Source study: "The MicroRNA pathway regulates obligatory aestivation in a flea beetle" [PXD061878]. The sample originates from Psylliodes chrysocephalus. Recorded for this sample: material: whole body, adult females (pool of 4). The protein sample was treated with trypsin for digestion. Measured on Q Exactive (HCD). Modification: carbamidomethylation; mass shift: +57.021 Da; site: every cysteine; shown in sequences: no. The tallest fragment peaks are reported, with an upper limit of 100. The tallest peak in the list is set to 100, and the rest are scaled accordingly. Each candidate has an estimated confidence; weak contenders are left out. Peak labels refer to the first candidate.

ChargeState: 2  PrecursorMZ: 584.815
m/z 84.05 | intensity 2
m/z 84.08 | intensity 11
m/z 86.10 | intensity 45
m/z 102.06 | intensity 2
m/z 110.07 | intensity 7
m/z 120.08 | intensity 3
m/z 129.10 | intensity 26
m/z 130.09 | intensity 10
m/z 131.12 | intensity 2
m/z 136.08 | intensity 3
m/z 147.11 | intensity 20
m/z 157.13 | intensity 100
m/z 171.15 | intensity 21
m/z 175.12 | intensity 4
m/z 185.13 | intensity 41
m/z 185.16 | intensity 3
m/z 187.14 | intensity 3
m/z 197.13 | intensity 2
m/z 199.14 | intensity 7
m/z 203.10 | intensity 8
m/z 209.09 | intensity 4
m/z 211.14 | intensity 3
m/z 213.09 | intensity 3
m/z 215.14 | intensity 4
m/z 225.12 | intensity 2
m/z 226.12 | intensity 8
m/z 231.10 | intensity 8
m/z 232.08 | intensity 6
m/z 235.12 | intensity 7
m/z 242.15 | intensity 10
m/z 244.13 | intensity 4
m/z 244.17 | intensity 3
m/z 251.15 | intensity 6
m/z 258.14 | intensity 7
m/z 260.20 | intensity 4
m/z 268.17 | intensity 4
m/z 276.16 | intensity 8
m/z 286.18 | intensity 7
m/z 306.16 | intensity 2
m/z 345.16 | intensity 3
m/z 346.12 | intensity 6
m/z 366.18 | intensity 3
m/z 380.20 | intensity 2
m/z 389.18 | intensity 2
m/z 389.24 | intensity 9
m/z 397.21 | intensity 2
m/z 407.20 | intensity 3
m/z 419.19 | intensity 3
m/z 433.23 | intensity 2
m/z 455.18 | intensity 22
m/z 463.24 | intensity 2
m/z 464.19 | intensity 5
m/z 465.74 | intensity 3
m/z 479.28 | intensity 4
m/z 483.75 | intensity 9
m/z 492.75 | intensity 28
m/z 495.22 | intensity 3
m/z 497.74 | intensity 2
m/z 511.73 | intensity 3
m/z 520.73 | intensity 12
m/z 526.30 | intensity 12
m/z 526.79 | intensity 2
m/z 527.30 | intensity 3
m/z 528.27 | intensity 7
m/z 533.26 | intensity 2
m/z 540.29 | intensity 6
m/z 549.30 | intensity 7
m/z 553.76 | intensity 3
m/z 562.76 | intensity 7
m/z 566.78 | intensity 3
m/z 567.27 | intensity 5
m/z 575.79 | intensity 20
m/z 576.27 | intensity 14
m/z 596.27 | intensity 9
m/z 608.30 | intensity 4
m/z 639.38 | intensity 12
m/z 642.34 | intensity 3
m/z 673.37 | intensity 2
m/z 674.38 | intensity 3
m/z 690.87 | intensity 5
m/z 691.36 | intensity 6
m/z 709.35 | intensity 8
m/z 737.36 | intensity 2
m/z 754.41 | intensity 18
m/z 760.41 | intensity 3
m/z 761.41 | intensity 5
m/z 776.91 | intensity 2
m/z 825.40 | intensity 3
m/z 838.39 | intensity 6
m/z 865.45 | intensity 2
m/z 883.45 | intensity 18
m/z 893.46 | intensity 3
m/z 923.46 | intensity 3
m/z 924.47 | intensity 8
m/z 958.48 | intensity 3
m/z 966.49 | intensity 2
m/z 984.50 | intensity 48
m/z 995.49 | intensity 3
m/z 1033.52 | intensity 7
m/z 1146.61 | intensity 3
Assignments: 147.11 [y1+ +K] | 276.16 [y2+ +E] | 389.24 [y3+ +L] | 526.30 [y4+ +H] | 639.38 [y5+ +L] | 754.41 [y6+ +D] | 883.45 [y7+ +E] | 984.50 [y8+ +T] | 492.75 [y8++] | 549.30 [y9++ +L] | 185.13 [b2+ +AL] | 286.18 [b3+ +T] | 893.46 [b8+] | 129.10 [y1-H2O+] | 130.09 [y1-NH3+] | 258.14 [y2-H2O+] | 433.23 [y7-H2O++] | 966.49 [y8-H2O+] | 483.75 [y8-H2O++] | 540.29 [y9-H2O++] | 268.17 [b3-H2O+] | 397.21 [b4-H2O+] | 157.13 [a2+] | 187.14 [int LT-CO] | 197.13 [int LT-H2O] | 203.10 [int TE-CO] | 213.09 [int TE-H2O] | 215.14 [int LT] | 231.10 [int TE] | 251.15 [int LH] | 346.12 [int TED] | 366.18 [int DLH] | 495.22 [int EDLH] | 84.05 [Imm-E-H2O] | 84.08 [Imm-K-NH3] | 86.10 [Imm-L/I] | 102.06 [Imm-E] | 110.07 [Imm-H]
Proposed sequence: ALTEDLHLEK
Confidence: 99%
Formula: C51H85N13O18 | Theoretical neutral mass: 1167.6136 Da | Share of listed intensity explained: 62% | Protein match: thioredoxin-disulfide reductase (NADPH) (PSYICH_LOCUS8574, A0A9P0GGZ1) | Taxon: Psylliodes chrysocephalus | Observed mass: 1167.615 Da